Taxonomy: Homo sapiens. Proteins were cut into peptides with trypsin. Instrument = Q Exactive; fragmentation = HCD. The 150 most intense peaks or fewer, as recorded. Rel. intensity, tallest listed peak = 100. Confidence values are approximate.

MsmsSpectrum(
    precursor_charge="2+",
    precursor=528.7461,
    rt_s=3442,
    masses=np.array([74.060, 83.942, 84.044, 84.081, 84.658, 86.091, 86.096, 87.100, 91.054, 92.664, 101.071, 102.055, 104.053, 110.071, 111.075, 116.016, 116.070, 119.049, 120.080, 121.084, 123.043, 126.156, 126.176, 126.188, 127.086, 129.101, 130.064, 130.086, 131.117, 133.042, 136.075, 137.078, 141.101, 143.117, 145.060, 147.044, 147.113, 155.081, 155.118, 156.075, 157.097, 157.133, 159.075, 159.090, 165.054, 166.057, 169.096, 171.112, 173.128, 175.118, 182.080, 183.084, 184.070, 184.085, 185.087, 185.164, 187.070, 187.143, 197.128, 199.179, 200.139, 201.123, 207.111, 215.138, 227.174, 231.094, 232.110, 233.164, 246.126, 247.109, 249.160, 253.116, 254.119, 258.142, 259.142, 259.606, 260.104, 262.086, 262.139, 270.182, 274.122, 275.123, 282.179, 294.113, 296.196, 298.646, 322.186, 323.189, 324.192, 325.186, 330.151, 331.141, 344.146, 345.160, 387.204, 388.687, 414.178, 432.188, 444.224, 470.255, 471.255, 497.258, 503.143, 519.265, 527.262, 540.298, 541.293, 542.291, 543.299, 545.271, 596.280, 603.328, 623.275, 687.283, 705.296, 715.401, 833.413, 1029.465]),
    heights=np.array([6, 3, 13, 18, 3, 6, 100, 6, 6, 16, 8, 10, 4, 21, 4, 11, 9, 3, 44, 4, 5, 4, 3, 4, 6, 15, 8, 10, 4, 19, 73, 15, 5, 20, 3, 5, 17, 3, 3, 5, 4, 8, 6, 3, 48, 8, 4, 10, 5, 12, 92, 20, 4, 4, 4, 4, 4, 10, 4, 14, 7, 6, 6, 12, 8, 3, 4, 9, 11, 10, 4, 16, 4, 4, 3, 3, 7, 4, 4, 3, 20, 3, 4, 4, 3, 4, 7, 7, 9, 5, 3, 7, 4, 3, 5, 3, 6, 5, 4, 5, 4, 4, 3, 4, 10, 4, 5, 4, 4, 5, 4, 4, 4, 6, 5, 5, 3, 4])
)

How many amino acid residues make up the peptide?
9 residues.

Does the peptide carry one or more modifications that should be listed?
Yes, list carbamidomethylation on C2 and carbamidomethylation on C6.

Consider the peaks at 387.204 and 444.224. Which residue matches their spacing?
For a gap of 57.020, the match is glycine (G), with residue mass 57.021.

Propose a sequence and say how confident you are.
LC(cam)LGTC(cam)VAY
Confidence: 0.99

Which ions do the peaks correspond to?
[(86.10, "Imm-L/I"), (182.08, "y1"), (136.08, "Imm-Y"), (274.12, "b2"), (183.08, "y1 M+1"), (133.04, "Imm-C(cam)"), (253.12, "y2"), (137.08, "Imm-Y M+1"), (246.13, "a2"), (331.14, "int C(cam)LG"), (87.10, "Imm-L/I M+1"), (687.28, "b6-18"), (74.06, "Imm-T"), (432.19, "int C(cam)LGT"), (705.30, "b6"), (545.27, "b5"), (387.20, "b3"), (184.09, "y1 M+2"), (254.12, "y2 M+1"), (444.22, "b4"), (275.12, "b2 M+1")]